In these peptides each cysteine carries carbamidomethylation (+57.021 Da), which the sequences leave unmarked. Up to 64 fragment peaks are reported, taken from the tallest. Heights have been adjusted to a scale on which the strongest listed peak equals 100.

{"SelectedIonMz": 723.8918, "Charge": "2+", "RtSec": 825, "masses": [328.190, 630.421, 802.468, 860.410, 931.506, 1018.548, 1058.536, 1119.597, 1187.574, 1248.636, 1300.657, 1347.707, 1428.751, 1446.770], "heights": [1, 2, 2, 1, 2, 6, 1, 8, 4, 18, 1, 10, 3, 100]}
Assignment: VVETSEGDKLEIK
Reliability: 0.99
Formula: C62H107N15O24
Calculated mass: 1445.7613 Da
Cleavages seen: 10 of 12
Neutral mass: 1445.769 Da
Order not shown by the fragments: G7-D8, K9-L10
Peak annotations: b3 (328.190) | y5 (630.421) | y7 (802.468) | y8 (931.506) | y9 (1018.548) | b10 (1058.536) | y10 (1119.597) | b11 (1187.574) | y11 (1248.636) | b12 (1300.657) | y12 (1347.707) | precursor (1446.770)

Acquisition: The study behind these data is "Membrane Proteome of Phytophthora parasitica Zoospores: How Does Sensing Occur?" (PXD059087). Species sampled: Phytophthora nicotianae. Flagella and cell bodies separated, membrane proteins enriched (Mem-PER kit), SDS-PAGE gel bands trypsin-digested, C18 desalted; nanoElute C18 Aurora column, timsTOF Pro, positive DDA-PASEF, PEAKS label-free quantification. The sample: material: zoospore cell body membrane fraction; time: zoospore stage; medium: V8 liquid medium, then 2% water agar for 7 days, zoospores released in water; extract: membrane-enriched (Mem-PER), SDS-PAGE gel band in-gel tryptic digest. Enzymatic digestion was performed using trypsin. The instrument used was timsTOF Pro.